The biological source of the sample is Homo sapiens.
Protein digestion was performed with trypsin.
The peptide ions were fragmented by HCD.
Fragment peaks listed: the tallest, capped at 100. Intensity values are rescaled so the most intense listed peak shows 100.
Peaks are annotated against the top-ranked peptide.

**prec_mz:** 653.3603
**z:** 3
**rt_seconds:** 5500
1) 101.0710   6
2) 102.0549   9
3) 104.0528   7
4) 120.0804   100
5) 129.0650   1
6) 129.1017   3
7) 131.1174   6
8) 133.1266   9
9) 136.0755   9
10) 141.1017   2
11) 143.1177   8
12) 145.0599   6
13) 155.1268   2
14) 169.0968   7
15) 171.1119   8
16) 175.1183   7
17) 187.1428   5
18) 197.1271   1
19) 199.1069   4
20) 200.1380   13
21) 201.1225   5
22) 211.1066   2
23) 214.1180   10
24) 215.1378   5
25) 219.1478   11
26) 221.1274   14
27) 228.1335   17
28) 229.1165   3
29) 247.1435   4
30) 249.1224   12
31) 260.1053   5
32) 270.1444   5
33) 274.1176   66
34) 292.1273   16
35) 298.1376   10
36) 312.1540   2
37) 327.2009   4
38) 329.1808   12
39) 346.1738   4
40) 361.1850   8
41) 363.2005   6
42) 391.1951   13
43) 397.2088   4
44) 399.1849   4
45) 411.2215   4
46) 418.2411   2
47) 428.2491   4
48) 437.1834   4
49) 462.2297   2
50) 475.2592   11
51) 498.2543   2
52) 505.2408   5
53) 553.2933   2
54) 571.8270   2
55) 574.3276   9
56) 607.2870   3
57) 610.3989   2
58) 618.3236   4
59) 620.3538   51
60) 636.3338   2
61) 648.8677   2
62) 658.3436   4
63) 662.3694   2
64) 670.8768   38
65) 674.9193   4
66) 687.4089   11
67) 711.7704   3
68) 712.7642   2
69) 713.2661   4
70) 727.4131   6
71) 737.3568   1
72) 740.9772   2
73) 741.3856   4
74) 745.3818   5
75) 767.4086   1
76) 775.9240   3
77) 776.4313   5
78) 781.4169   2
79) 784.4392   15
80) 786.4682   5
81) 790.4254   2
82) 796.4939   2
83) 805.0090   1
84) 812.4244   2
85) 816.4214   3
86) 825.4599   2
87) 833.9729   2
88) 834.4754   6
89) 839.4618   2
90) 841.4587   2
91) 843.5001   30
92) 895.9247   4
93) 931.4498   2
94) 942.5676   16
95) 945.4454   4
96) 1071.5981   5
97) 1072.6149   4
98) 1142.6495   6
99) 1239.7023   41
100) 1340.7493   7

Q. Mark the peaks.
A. y1 (175.1183), y3 (418.2411), y4 (475.2592), y5 (574.3276), y6 (687.4089), y8 (843.5001), y9 (942.5676), y11 (1142.6495), y11++ (571.8270), y12 (1239.7023), y12++ (620.3538), y13 (1340.7493), y13++ (670.8768), y14++ (727.4131), y15++ (784.4392), y16++ (833.9729), b1 (145.0599), b2 (292.1273), b3 (391.1951), b4 (505.2408), b5 (618.3236), b7 (816.4214), y13-NH3++ (662.3694), y15-NH3++ (775.9240), y16-NH3++ (825.4599), b2-H2O (274.1176), a3 (363.2005), PA-CO internal (141.1017), PA internal (169.0968), TP-CO internal (171.1119), IT-CO internal (187.1428), IT-H2O internal (197.1271), TP internal (199.1069), NI-CO internal (200.1380), EV-CO internal (201.1225), EV-H2O internal (211.1066), VN internal (214.1180), IT internal (215.1378), FV-CO internal (219.1478), NI internal (228.1335), EV internal (229.1165), FV internal (247.1435), TPA internal (270.1444), PAE internal (298.1376), VNI internal (327.2009), NIT internal (329.1808), FVN internal (361.1850), PAEV internal (397.2088), TPAE internal (399.1849), VNIT internal (428.2491), PAEVGV internal (553.2933), imm. E (102.0549), imm. F (120.0804), y15-NH3++ 13C (776.4313)

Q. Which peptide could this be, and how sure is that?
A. [Carbamyl]-TFVNITPAEVGVLVGKDR (99%)

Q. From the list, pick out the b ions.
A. b1, b2, b3, b4, b5 and b7.

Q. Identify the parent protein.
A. Profilin-1 (PFN1, P07737), residues 39 to 56.